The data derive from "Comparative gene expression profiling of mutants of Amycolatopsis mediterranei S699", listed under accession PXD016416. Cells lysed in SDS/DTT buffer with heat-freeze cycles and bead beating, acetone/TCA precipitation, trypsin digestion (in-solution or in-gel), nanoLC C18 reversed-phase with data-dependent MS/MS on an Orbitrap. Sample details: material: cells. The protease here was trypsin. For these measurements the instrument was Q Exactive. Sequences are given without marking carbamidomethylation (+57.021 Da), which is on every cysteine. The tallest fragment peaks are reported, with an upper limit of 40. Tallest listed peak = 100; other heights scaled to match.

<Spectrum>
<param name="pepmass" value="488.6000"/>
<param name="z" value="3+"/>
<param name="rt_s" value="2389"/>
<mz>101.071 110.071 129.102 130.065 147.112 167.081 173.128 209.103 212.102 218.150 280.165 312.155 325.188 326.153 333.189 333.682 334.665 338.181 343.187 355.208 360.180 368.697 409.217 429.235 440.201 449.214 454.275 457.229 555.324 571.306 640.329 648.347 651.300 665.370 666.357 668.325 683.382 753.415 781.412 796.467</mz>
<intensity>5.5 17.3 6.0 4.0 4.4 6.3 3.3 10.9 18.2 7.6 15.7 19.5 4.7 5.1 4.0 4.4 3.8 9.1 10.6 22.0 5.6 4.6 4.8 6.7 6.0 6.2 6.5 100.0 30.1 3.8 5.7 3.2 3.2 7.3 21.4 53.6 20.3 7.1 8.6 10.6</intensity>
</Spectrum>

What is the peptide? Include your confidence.
#1 RWNPNIQTVHAK	high

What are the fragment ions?
147.112 [y1 +K], 218.150 [y2 +A], 355.208 [y3 +H], 454.275 [y4 +V], 555.324 [y5 +T], 683.382 [y6 +Q], 796.467 [y7 +I], 343.187 [b2 +RW], 457.229 [b3 +N], 668.325 [b5 +PN], 334.665 [b5(2+)], 781.412 [b6 +I], 129.102 [y1-H2O], 338.181 [y3-NH3], 665.370 [y6-H2O], 666.357 [y6-NH3], 333.189 [y6-H2O(2+)], 333.682 [y6-NH3(2+)], 440.201 [b3-NH3], 651.300 [b5-NH3], 326.153 [b5-NH3(2+)], 429.235 [a3], 640.329 [a5], 753.415 [a6], 209.103 [int(HA)], 212.102 [int(NP)], 325.188 [int(PNI)], 409.217 [int(TVHA)], 101.071 [imm(Q)], 110.071 [imm(H)]

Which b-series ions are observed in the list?
b2, b3, b5 and b6.

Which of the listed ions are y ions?
y1, y2, y3, y4, y5, y6 and y7.

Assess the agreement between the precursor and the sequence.
The calculated value is m/z 488.6004, and the resulting error is -0.8 ppm.